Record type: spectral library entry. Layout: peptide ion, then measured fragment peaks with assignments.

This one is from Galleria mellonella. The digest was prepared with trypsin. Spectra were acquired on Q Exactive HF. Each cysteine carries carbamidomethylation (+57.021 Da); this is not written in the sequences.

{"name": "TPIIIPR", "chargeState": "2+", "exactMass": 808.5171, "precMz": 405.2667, "masses": [201.124,209.092,211.145,215.139,218.151,223.083,226.119,227.040,227.176,228.136,234.124,241.093,242.186,255.146,259.139,272.172,282.121,285.135,288.151,294.182,297.104,301.154,312.193,322.188,324.229,327.130,329.135,342.158,354.743,369.226,372.701,373.206,383.184,385.207,385.256,388.689,428.193,429.183,431.241,436.222,453.226,472.246,488.262,488.750,498.341,508.292,516.266,517.271,529.268,549.310,570.266,572.279,575.297,586.349,607.355,608.356,611.425,618.352,621.408,693.343,708.477,727.331,744.402,745.398,746.407,766.628,830.378], "heights": [120,31,124,26,39,19,58,33,51,38,46,22,45,183,21,177,63,45,40,116,22,27,59,24,54,53,23,33,166,32,31,47,25,32,296,25,25,29,35,68,31,23,54,29,1000,43,38,84,31,43,26,30,119,36,28,30,694,23,36,25,95,58,58,72,78,23,33], "assignment": ["","","int(PI)","","","","","","int(II)","","","","","y2-NH3","","y2","","","","b3-H2O","","","b3","","int(PII)","","","","y6++","","","","","","y3","","","","","","","","","","y4","","","","","","","","","","","","y5","","","","y6","","","","","",""]}
Conf.: very high

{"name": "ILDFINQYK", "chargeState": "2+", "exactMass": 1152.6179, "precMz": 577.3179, "masses": [200.185,201.124,226.083,227.176,228.135,229.119,233.166,235.108,243.110,261.160,263.103,269.536,310.176,342.203,356.194,372.188,376.187,389.148,406.173,420.226,421.210,438.235,455.187,460.650,461.281,488.183,490.232,500.219,507.258,518.228,535.253,552.279,601.270,618.292,649.337,665.364,731.375,795.403,812.432,910.440,927.458,979.360,1040.541], "heights": [73,36,42,229,28,78,39,159,182,57,219,24,171,173,111,29,307,59,87,106,173,127,31,34,32,28,86,31,49,34,146,404,34,94,35,269,35,46,379,87,1000,37,326], "assignment": ["","int(LD-CO)","","b2","int(IN)","int(LD)","int(FI-CO)","int(DF-CO)","int(NQ)","int(FI)","int(DF)","","y2","b3","int(INQ)","","int(LDF)","","int(NQY)","y3-H2O","y3-NH3","y3","","","","","int(DFIN)","","","","y4-NH3","y4","","","","y5","","y6-NH3","y6","y7-NH3","y7","","y8"]}
Conf.: very high

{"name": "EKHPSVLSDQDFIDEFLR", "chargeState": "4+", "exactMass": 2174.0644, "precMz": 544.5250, "masses": [201.124,203.067,217.082,226.083,227.067,229.118,231.125,233.165,235.108,240.135,244.093,245.076,249.160,258.145,261.160,266.151,271.177,282.071,284.161,288.203,315.168,316.680,321.676,329.146,331.125,342.095,358.162,359.122,359.184,360.192,373.223,377.193,387.220,392.145,395.203,396.220,397.246,411.115,417.221,421.729,429.126,430.738,435.272,439.744,442.232,446.152,458.260,479.244,488.249,496.763,497.257,505.233,505.768,527.280,530.308,546.304,547.297,552.780,559.240,561.282,564.315,565.779,599.309,601.284,609.792,617.339,618.797,642.341,654.384,660.350,661.335,662.322,678.354,678.834,679.343,683.826,692.333,718.357,730.424,741.416,773.434,775.412,791.442,792.427,812.450,842.385,843.401,860.463,878.470,893.488,939.496,975.491,979.446,992.552,993.503,1054.525,1069.548,1182.639,1219.577,1236.594], "heights": [62,53,33,24,41,33,81,57,29,59,104,75,18,34,18,28,61,19,38,59,18,19,34,25,28,59,21,51,32,20,26,60,24,52,46,27,23,20,170,22,28,20,206,20,24,66,21,34,74,31,127,19,55,33,69,55,23,22,23,53,352,18,40,43,91,162,181,31,19,79,72,42,81,21,1000,24,49,18,76,33,68,18,83,381,21,53,19,36,32,100,73,31,24,30,46,42,23,20,20,64], "assignment": ["int(LS)","int(SD)","int(DE-CO)","","int(DE-H2O)","int(ID)","","int(FI-CO)","","b2-H2O","int(DQ)","int(DE)","","b2","int(FI)","int(PSV-H2O)","y2-NH3","","int(PSV)","y2","","","","","int(SDQ)","","int(IDE)","int(DQD)","","","","b3-H2O","b7-H2O++","int(DEF)","b3","","int(PSVL)","","","","","b8-H2O++","y3","b8++","","int(SDQD)","","","b9-H2O++","","b9++","int(FIDE)","","","","y4-H2O","","","","b10++","y4","","int(PSVLSD)","","b11-H2O++","","b11++","","","b6-H2O","b6-NH3","y5-NH3","b6","","y5","b12-NH3++","b12++","","","","b7-H2O","","b7","y6","","","","b8-H2O","b8","","y7","b9-H2O","","","b9","y8","","","","b11"]}
Conf.: very high

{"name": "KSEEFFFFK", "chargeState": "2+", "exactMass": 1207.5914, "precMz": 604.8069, "masses": [200.140,201.124,215.140,216.134,217.082,220.120,221.104,225.099,228.135,233.165,234.146,235.109,243.134,244.166,248.114,249.098,249.159,258.145,259.093,261.161,266.125,267.149,276.171,277.119,277.155,285.133,294.182,295.145,303.179,345.147,346.125,395.185,396.166,406.163,408.229,413.195,416.262,420.225,424.187,435.274,441.252,442.210,465.200,475.185,481.259,485.312,493.196,500.249,503.177,508.272,509.264,510.260,533.309,545.301,553.239,571.258,588.321,594.826,595.239,595.810,596.304,596.793,612.268,621.289,622.263,640.254,656.341,657.331,680.384,681.381,723.338,735.386,740.360,742.313,750.346,751.332,759.424,768.354,769.329,785.378,787.429,793.458,794.463,851.518,864.434,870.412,887.426,895.473,898.402,915.426,922.490,931.523,941.533,967.501,975.464,979.507,993.476,1062.497,1080.508,1091.503], "heights": [140,72,171,162,225,182,323,88,100,133,328,130,120,72,202,622,143,79,71,220,74,254,141,150,96,91,819,269,104,72,319,128,240,168,111,83,105,282,129,84,584,97,91,137,98,101,255,133,69,71,169,112,88,103,77,83,332,119,130,87,174,117,103,203,131,165,195,160,73,118,98,242,132,82,107,145,70,401,142,178,207,77,110,185,246,83,117,228,69,312,84,90,181,74,75,100,257,163,1000,71], "assignment": ["","","","b2","","","","","","","","","","","","","","","","","","","y2-H2O","","y2-NH3","","y2","","","","int(SEE)","","","int(EEF)","","","","","int(EFF)","","y3","","","","","","int(SEEF)","","","","","","","","","int(EFFF)","y4","","","","","","","b5","","","","","","","","y5","a6","","b6-H2O","b6-NH3","","b6","","","","","","","y6","","","","b7-NH3","b7","","","","","y7-H2O","","y7","b8","y8",""]}
Conf.: very high

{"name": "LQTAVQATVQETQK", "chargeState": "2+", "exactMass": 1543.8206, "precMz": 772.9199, "masses": [200.104,208.097,212.103,213.088,214.155,225.124,227.140,228.134,230.114,240.097,240.135,242.150,254.150,257.161,258.109,258.145,266.114,272.161,275.170,283.141,299.172,301.151,308.162,311.136,313.187,325.188,326.170,337.187,341.147,343.198,351.202,354.215,355.198,357.176,359.156,365.182,368.232,370.210,376.219,379.198,382.208,383.191,385.245,386.243,396.225,400.219,414.236,453.244,458.225,468.285,471.256,478.267,485.314,487.263,495.295,505.263,507.261,507.763,510.269,511.253,513.303,528.278,529.266,552.316,554.297,572.305,597.294,598.287,612.301,615.311,616.296,630.309,633.320,639.313,640.301,653.365,698.374,707.368,732.391,740.360,741.352,815.424,833.437,886.461,887.451,904.475,934.479,997.501,998.496,1014.522,1015.510,1032.533,1113.594,1114.587,1131.601,1185.626,1202.638,1285.674,1286.671,1303.689], "heights": [46,118,105,63,71,341,64,180,186,40,48,1000,101,48,92,97,52,239,78,151,180,92,64,120,87,360,42,67,66,394,36,35,133,40,72,68,58,91,346,111,166,141,75,38,340,229,181,69,54,43,99,41,77,77,91,305,42,70,59,86,109,47,40,36,86,44,41,51,43,143,231,38,458,37,76,78,43,62,345,60,48,52,644,87,75,872,46,45,60,198,656,841,50,66,574,40,347,64,110,801], "assignment": ["int(QA)","","int(QT-H2O)","","a2","b2-NH3","","int(VQ)","int(QT)","int(QE-H2O)","","b2","int(TAV-H2O)","y2-H2O","int(QE)","y2-NH3","","int(TAV)","y2","int(QTA-H2O)","int(AVQ)","int(QTA)","","","","b3-H2O","b3-NH3","","int(QET-H2O)","b3","","","","int(VQE)","int(QET)","","","int(AVQA)","y3","","","","","a4","b4-H2O","int(QTAV)","b4","","int(TVQE)","","","","","","b5-H2O","y4","","y9-H2O++","","","b5","","","","","","","","","y5-H2O","y5-NH3","","y5","","","","","y13-H2O++","y6","","","y7-H2O","y7","y8-H2O","y8-NH3","y8","","","","y9-H2O","y9-NH3","y9","y10-H2O","","y10","","y11","y12-H2O","y12-NH3","y12"]}
Conf.: very high

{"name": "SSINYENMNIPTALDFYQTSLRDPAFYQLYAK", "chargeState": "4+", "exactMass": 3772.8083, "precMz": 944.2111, "masses": [200.140,218.150,228.135,246.091,250.119,252.135,270.145,278.114,288.154,292.130,293.109,355.234,360.134,381.214,383.230,385.172,402.200,405.215,407.157,473.220,480.247,489.172,494.300,498.258,520.245,521.191,547.252,548.240,565.264,584.254,602.257,622.358,635.212,645.330,652.241,676.293,677.287,694.306,748.294,765.324,766.300,773.307,785.418,790.352,791.322,808.355,836.939,862.338,863.357,864.442,870.112,879.369,900.969,904.333,905.341,912.445,921.377,922.364,932.497,936.453,939.387,982.503,991.361,992.427,1011.488,1018.397,1019.381,1035.422,1036.408,1038.396,1053.432,1056.037,1058.023,1100.580,1106.049,1113.549,1126.528,1132.471,1149.491,1166.517,1170.092,1179.583,1196.597,1205.616,1215.620,1239.609,1256.139,1258.116,1261.136,1295.660,1304.671,1307.635,1442.687,1508.740,1672.867,1673.890,1800.942,1824.905,1965.006,2228.107], "heights": [76,164,113,165,68,244,382,85,47,122,53,85,89,296,102,51,132,68,149,58,51,51,187,276,65,51,60,61,147,65,61,104,48,59,136,46,53,82,49,88,71,57,128,50,101,144,98,77,43,66,188,112,127,48,52,45,67,115,79,44,215,189,51,46,78,71,104,78,168,43,220,316,112,372,47,398,65,66,103,257,234,81,57,284,52,60,212,43,119,222,1000,49,44,189,50,61,44,54,59,56], "assignment": ["y2-H2O","y2","int(IN)","int(NM)","int(NY-CO)","","b3-H2O","int(NY)","b3","int(YQ)","","","int(NMN)","y3","int(IPTA)","b4-NH3","b4","int(YQL)","int(NYE)","int(NMNI)","","","y4","int(PTALD)","int(INYE)","","b5-H2O","b5-NH3","b5","","","y5","","int(PTALDF)","","b6-H2O","b6-NH3","b6","","","","","y6","","b7-NH3","b7","y14++","","","","y22+++","","y15++","","","","b8-H2O","b8-NH3","y7","","b8","y16++","","","","","","b9-H2O","b9-NH3","","b9","y17++","","y9","","y18++","","","b10-NH3","b10","y19++","","y20-H2O++","y20++","y10","","y21++","","","y22-H2O++","y22++","","","","y14","","y15","","",""]}
Conf.: very high